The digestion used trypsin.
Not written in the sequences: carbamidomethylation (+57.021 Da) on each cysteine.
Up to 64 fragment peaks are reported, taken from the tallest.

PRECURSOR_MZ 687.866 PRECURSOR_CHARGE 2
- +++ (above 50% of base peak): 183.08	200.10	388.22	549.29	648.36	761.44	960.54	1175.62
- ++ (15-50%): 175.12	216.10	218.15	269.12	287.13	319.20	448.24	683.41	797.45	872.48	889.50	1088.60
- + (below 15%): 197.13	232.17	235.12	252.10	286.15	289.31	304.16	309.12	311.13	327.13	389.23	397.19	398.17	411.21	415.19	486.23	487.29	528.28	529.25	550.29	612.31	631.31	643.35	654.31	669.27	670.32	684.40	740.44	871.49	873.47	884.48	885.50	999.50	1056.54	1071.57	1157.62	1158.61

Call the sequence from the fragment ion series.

The precursor is at m/z 687.866, its charge is 2+, and its neutral mass is 1373.717 Da.

Reading from the C-terminal end, the y series starts at water plus a proton (19.018):
y2 218.15: +199.13 = a gap that could be A + K
y3 319.20: +101.05 = T
y4 448.24: +129.04 = E
y5 549.29: +101.05 = T
y6 648.36: +99.07 = V
y7 761.44: +113.08 = L/I
y8 889.50: +128.06 = Q
y9 960.54: +71.04 = A
y10 1088.60: +128.06 = Q
y11 1175.62: +87.02 = S
Whole peptide (MH+) minus the last y ion: 199.10 = a gap that could be A + Q

With a proton (1.007) as the starting point, the b ladder from the N-terminus reads:
b2 200.10: +199.09 = a gap that could be A + Q
b3 287.13: +87.03 = S
b4 415.19: +128.06 = Q
b5 486.23: +71.04 = A
b(n) 1056.54: +570.31 = a gap (residues unknown)
From the last b ion up to MH+ less water: 300.17 = a gap (residues unknown)

That gives {199.09}SQAQLVTET{199.13}; these steps do not settle the rest. L = Leu or Ile.

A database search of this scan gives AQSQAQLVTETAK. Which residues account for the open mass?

199.09: AQ, 199.096 by calculation
199.13: AK, 199.132 by calculation
Calculated mass 1373.715 Da; observed 1373.717 Da.

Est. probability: 99%
Marked peaks: 200.10 is b2; 1175.62 is y11; 960.54 is y9; 549.29 is y5; 183.08 is b2-NH3; 648.36 is y6; 761.44 is y7; 889.50 is y8; 319.20 is y3; 287.13 is b3; 216.10 is int QS; 872.48 is y8-NH3; 448.24 is y4; 1088.60 is y10; 269.12 is b3-H2O; 218.15 is y2; 415.19 is b4; 1158.61 is y11-NH3; 871.49 is y8-H2O; 1056.54 is b10; 1157.62 is y11-H2O; 1071.57 is y10-NH3; 398.17 is b4-NH3; 486.23 is b5; 643.35 is y12-H2O++; 397.19 is b4-H2O